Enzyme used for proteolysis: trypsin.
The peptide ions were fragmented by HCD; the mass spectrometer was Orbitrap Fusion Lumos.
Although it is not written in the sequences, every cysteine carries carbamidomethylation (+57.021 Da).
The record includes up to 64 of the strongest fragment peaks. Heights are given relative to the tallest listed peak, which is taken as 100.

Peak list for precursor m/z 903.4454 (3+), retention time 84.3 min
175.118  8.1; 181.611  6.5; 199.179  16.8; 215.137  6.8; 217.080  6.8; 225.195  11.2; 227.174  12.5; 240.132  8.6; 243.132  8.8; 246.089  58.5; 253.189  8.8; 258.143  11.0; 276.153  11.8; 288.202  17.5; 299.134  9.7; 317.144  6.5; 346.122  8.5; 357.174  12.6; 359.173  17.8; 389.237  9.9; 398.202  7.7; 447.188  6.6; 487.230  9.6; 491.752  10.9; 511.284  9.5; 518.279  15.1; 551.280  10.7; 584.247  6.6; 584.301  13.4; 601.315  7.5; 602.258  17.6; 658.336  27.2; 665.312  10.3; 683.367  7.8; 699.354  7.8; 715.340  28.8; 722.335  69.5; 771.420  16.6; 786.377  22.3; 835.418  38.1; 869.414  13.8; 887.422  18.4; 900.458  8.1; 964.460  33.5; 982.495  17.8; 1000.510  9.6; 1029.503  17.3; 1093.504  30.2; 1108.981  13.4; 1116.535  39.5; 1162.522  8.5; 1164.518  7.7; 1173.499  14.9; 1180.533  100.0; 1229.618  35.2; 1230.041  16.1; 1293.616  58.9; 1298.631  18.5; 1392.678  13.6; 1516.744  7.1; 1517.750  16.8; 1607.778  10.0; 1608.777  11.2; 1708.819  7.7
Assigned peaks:
m/z 1180.533: y10
m/z 722.335: y6
m/z 1293.616: y11
m/z 246.089: b2
m/z 1116.535: y10-CH4SO
m/z 835.418: y7
m/z 1229.618: y11-CH4SO
m/z 964.460: y8
m/z 1093.504: y9
m/z 715.340: b6
m/z 658.336: y6-CH4SO
m/z 786.377: b7
m/z 1298.631: b13-H2O
m/z 887.422: b8
m/z 982.495: b9-H2O
m/z 359.173: b3
m/z 602.258: b5
m/z 1029.503: y9-CH4SO
m/z 771.420: y7-CH4SO
m/z 518.279: y4
m/z 869.414: b8-H2O
m/z 1392.678: y12
m/z 357.174: internal LQD
m/z 276.153: y2
m/z 1608.777: y15 isotope
m/z 258.143: y2-H2O
m/z 665.312: y5
m/z 1607.778: y15
m/z 389.237: y3
m/z 487.230: b4
m/z 1000.510: b9
m/z 243.132: internal EI
m/z 346.122: internal SEE
m/z 1162.522: y10-H2O
m/z 900.458: y8-CH4SO
m/z 1708.819: y16
m/z 601.315: y5-CH4SO
m/z 215.137: internal TL
m/z 217.080: internal SE
m/z 447.188: internal EIGM(ox)
m/z 584.247: b5-H2O
m/z 317.144: internal TGGT
Putative peptide: (carb)-AMLQDIATLTGGTVISEEIGM(ox)ELEK (80%)
Neutral mass: 2707.314 Da